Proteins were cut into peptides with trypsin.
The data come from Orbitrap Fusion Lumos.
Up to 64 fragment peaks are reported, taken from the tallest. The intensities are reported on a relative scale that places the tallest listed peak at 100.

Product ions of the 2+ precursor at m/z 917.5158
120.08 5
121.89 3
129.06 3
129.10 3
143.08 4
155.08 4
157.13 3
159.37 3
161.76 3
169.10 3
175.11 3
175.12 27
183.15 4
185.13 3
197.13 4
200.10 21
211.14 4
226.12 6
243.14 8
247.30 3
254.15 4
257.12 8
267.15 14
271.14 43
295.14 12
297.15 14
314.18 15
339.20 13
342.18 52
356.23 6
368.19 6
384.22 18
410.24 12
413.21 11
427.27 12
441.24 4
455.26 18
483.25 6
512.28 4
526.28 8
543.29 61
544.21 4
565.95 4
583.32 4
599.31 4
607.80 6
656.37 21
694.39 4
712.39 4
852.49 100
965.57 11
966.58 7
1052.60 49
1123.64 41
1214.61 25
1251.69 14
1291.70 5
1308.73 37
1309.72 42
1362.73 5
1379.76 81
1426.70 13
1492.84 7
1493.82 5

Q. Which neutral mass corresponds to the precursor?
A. 1833.017 Da, where the mass equals 2 times (m/z − 1.00728).

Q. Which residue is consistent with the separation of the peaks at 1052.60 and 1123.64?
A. For a gap of 71.04, the match is alanine (A), with residue mass 71.04.

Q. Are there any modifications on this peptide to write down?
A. None to report.

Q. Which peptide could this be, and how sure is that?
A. AAGAAIAGQASLPVLPGVDR - firm

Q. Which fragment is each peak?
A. [(129.06, "internal-AG"), (143.08, "b2"), (155.08, "internal-PG"), (157.13, "internal-AI-CO"), (175.12, "y1"), (183.15, "internal-LP-CO"), (185.13, "internal-AI"), (197.13, "internal-PV"), (200.10, "b3"), (211.14, "internal-LP"), (243.14, "a4"), (254.15, "internal-PGV"), (257.12, "internal-AGQ"), (271.14, "b4"), (314.18, "a5"), (342.18, "b5"), (427.27, "a6"), (455.26, "b6"), (543.29, "y5"), (583.32, "b8"), (656.37, "y6"), (852.49, "y8"), (965.57, "y9"), (1052.60, "y10"), (1123.64, "y11"), (1251.69, "y12"), (1291.70, "y13-NH3"), (1308.73, "y13"), (1362.73, "y14-NH3"), (1379.76, "y14"), (1492.84, "y15")]

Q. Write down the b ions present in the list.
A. b2, b3, b4, b5, b6 and b8.

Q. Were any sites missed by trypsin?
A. Missed cleavages: none.

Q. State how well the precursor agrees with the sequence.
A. The calculated m/z is 917.5127, so the error is +3.4 ppm.